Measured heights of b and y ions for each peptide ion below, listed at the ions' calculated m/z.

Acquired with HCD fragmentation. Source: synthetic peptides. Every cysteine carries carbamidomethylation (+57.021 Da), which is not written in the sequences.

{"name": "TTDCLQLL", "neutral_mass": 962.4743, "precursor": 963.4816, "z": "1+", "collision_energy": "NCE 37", "m_z": [132.102, 203.103, 245.186, 318.130, 373.245, 478.160, 591.244, 719.303], "I": [28, 100, 7, 83, 3, 57, 22, 4], "ion": ["y1", "b2", "y2", "b3", "y3", "b4", "b5", "b6"]}

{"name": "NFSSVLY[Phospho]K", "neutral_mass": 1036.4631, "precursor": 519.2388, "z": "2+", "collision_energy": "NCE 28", "m_z": [147.113, 262.119, 349.151, 390.142, 462.217, 503.227, 602.295, 689.327, 776.359, 923.427], "I": [5, 25, 5, 24, 2, 31, 15, 37, 100, 4], "ion": ["y1", "b2", "b3", "y2", "y7 2+", "y3", "y4", "y5", "y6", "y7"]}

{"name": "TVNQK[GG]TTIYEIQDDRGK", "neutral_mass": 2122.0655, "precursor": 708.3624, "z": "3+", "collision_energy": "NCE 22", "m_z": [201.123, 315.166, 359.678, 360.235, 416.220, 443.225, 475.262, 480.741, 562.273, 590.289, 646.828, 669.338, 685.363, 718.348, 719.862, 831.432, 840.931, 887.458, 904.961, 960.474, 961.982, 1000.542, 1123.538, 1292.648], "I": [44, 9, 3, 9, 12, 7, 9, 6, 17, 13, 4, 9, 4, 32, 31, 13, 20, 6, 21, 14, 100, 7, 12, 6], "ion": ["b2", "b3", "y6 2+", "y3", "y7 2+", "b4", "y4", "y8 2+", "y9 2+", "y5", "b10 2+", "y11 2+", "b5", "y6", "y12 2+", "y7", "y13 2+", "b7", "y14 2+", "y8", "y15 2+", "b8", "y9", "b10"]}

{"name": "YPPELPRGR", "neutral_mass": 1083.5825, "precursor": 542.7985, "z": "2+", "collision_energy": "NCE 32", "m_z": [175.119, 232.140, 261.123, 299.693, 364.214, 412.741, 461.267, 485.294, 487.219, 598.378, 600.303, 727.421, 824.474, 921.526], "I": [4, 2, 14, 6, 2, 27, 100, 7, 2, 7, 2, 4, 48, 2], "ion": ["y1", "y2", "b2", "y5 2+", "y6 2+", "y7 2+", "y8 2+", "y4", "b4", "y5", "b5", "y6", "y7", "y8"]}

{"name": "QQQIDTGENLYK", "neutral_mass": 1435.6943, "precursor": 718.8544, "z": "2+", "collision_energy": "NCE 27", "m_z": [147.113, 257.124, 310.176, 385.183, 423.260, 498.267, 537.303, 590.796, 666.346, 723.367, 824.415, 939.442, 1052.526, 1180.584], "I": [12, 32, 26, 12, 6, 4, 14, 4, 4, 32, 42, 100, 42, 30], "ion": ["y1", "b2", "y2", "b3", "y3", "b4", "y4", "y10 2+", "y5", "y6", "y7", "y8", "y9", "y10"]}

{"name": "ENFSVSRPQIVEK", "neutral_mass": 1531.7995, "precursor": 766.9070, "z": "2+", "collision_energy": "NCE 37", "m_z": [147.113, 244.093, 276.155, 375.224, 391.161, 478.193, 488.308, 523.257, 571.830, 579.799, 645.364, 702.386, 713.419, 820.395, 869.520, 917.448, 956.552, 1045.506, 1055.621, 1142.653, 1158.590, 1257.659, 1289.721, 1386.701, 1403.764], "I": [54, 100, 47, 29, 17, 6, 9, 5, 2, 2, 13, 9, 21, 24, 10, 4, 58, 33, 36, 81, 26, 24, 32, 17, 2], "ion": ["y1", "b2", "y2", "y3", "b3", "b4", "y4", "b9 2+", "y10 2+", "b10 2+", "y11 2+", "y12 2+", "y6", "b7", "y7", "b8", "y8", "b9", "y9", "y10", "b10", "b11", "y11", "b12", "y12"]}

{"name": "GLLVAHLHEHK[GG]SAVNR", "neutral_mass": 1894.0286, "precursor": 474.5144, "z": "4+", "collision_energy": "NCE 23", "m_z": [171.113, 284.197, 481.252, 504.931, 537.954, 546.299, 575.648, 596.302, 652.845, 721.374, 756.893], "I": [7, 3, 2, 12, 33, 1, 100, 2, 2, 1, 3], "ion": ["b2", "b3", "y11 3+", "y12 3+", "y13 3+", "y5", "y14 3+", "y9 2+", "y10 2+", "y11 2+", "y12 2+"]}

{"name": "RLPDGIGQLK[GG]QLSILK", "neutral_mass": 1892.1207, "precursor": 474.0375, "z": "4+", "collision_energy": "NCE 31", "m_z": [147.113, 187.144, 241.640, 260.197, 270.150, 270.192, 326.692, 355.203, 373.281, 419.233, 460.313, 472.300, 475.775, 482.272, 528.842, 539.294, 573.397, 592.872, 596.844, 621.382, 652.378, 660.873, 677.924, 701.456, 706.435, 709.399, 717.415, 837.458, 943.594, 950.542, 1056.678], "I": [13, 1, 1, 15, 2, 22, 1, 1, 6, 2, 22, 5, 1, 17, 14, 100, 16, 4, 3, 25, 14, 3, 1, 16, 1, 3, 1, 5, 8, 3, 7], "ion": ["y1", "y3 2+", "b4 2+", "y2", "b5 2+", "b2", "b6 2+", "b7 2+", "y3", "b8 2+", "y4", "y7 2+", "b9 2+", "b4", "y8 2+", "b5", "y5", "y9 2+", "b10 2+", "y10 2+", "b6", "b11 2+", "y11 2+", "y6", "y12 2+", "b7", "b12 2+", "b8", "y7", "b9", "y8"]}

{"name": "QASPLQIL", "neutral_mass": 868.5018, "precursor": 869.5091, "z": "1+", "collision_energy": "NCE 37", "m_z": [132.102, 200.103, 245.186, 287.135, 373.245, 384.188, 497.272, 583.381, 625.330], "I": [77, 100, 17, 99, 17, 14, 38, 20, 13], "ion": ["y1", "b2", "y2", "b3", "y3", "b4", "b5", "y5", "b6"]}